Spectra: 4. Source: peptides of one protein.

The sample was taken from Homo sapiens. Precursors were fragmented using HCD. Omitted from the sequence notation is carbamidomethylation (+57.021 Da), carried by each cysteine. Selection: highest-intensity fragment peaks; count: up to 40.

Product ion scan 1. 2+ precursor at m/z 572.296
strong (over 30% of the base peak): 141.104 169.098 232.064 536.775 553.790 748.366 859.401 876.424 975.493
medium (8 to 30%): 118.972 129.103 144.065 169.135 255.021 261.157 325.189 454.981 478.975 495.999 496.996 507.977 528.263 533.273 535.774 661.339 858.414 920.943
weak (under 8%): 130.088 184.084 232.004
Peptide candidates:
1) APVQSQGSQNK: 99%
Annotated peaks:
| m/z | ion |
|---|---|
| 536.775 | y10(2+) |
| 748.366 | y7 |
| 876.424 | y8 |
| 169.098 | b2 |
| 859.401 | y8-NH3 |
| 975.493 | y9 |
| 141.104 | a2 |
| 325.189 | int PVQ |
| 661.339 | y6 |
| 533.273 | y5 |
| 858.414 | y8-H2O |
| 261.157 | y2 |
| 528.263 | y10-NH3(2+) |
| 129.103 | y1-H2O |
| 130.088 | y1-NH3 |

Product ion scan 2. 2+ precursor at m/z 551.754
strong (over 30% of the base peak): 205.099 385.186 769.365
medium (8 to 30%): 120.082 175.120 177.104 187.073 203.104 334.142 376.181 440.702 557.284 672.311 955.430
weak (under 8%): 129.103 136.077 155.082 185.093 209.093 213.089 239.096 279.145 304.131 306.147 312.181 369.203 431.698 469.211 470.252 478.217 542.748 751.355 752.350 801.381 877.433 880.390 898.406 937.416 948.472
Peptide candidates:
1) FGEPDSTGHR: 99%
Annotated peaks:
| m/z | ion |
|---|---|
| 769.365 | y7 |
| 385.186 | y7(2+) |
| 205.099 | b2 |
| 120.082 | imm(F) |
| 557.284 | y5 |
| 440.702 | y8-H2O(2+) |
| 672.311 | y6 |
| 334.142 | b3 |
| 955.430 | y9 |
| 177.104 | a2 |
| 376.181 | y7-H2O(2+) |
| 187.073 | int GE |
| 175.120 | y1 |
| 369.203 | y3 |
| 470.252 | y4 |
| 213.089 | int PD |
| 306.147 | a3 |
| 898.406 | y8 |
| 478.217 | y9(2+) |
| 312.181 | y2 |
| 542.748 | parent-H2O(2+) |
| 185.093 | int PD-CO |
| 751.355 | y7-H2O |
| 937.416 | y9-H2O |
| 279.145 | y5(2+) |
| 469.211 | y9-H2O(2+) |
| 880.390 | y8-H2O |

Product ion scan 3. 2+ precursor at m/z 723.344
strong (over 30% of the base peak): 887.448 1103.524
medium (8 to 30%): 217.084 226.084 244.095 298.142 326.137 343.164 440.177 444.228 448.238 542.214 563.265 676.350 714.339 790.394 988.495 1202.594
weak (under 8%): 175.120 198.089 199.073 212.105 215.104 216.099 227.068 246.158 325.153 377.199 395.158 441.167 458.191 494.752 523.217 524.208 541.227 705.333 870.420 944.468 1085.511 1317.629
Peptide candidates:
1) QDVDTPNLDAMAR: 99%
Annotated peaks:
| m/z | ion |
|---|---|
| 887.448 | y8 |
| 1103.524 | y10 |
| 988.495 | y9 |
| 714.339 | parent-H2O(2+) |
| 448.238 | y4 |
| 244.095 | b2 |
| 1202.594 | y11 |
| 440.177 | b4-H2O |
| 444.228 | y8(2+) |
| 563.265 | y5 |
| 226.084 | b2-H2O |
| 343.164 | b3 |
| 542.214 | b5-NH3 |
| 790.394 | y7 |
| 217.084 | int DT |
| 326.137 | b3-NH3 |
| 676.350 | y6 |
| 325.153 | b3-H2O |
| 227.068 | b2-NH3 |
| 441.167 | b4-NH3 |
| 175.120 | y1 |
| 215.104 | int DV |
| 216.099 | a2 |
| 212.105 | int PN |
| 377.199 | y3 |
| 1317.629 | y12 |
| 494.752 | y9(2+) |
| 541.227 | b5-H2O |
| 199.073 | int DT-H2O |
| 1085.511 | y10-H2O |
| 870.420 | y8-NH3 |
| 458.191 | b4 |
| 246.158 | y2 |

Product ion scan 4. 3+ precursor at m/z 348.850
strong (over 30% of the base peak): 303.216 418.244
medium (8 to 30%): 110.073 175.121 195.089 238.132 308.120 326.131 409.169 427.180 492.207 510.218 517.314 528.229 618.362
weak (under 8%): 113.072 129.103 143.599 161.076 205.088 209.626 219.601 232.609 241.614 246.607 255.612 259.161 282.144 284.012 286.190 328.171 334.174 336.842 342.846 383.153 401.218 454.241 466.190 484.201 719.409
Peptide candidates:
1) HGMTTVDKR: 99%
Annotated peaks:
| m/z | ion |
|---|---|
| 303.216 | y2 |
| 418.244 | y3 |
| 409.169 | b4-H2O |
| 510.218 | b5-H2O |
| 175.121 | y1 |
| 110.073 | imm(H) |
| 517.314 | y4 |
| 195.089 | b2 |
| 528.229 | b5 |
| 326.131 | b3 |
| 427.180 | b4 |
| 308.120 | b3-H2O |
| 618.362 | y5 |
| 259.161 | y4(2+) |
| 719.409 | y6 |
| 255.612 | b5-H2O(2+) |
| 143.599 | y2-NH3(2+) |
| 209.626 | y3(2+) |
| 401.218 | y3-NH3 |
| 342.846 | parent-H2O(3+) |
| 286.190 | y2-NH3 |
| 454.241 | y8(2+) |
| 205.088 | b4-H2O(2+) |

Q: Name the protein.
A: Ectonucleotide pyrophosphatase/phosphodiesterase family member 7 (ENPP7, Q6UWV6).

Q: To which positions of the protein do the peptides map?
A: APVQSQGSQNK (22-32), QDVDTPNLDAMAR (47-59), FGEPDSTGHR (195-204), HGMTTVDKR (247-255).

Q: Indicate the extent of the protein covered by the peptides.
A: Coverage by residue: 43 of 458 (9%).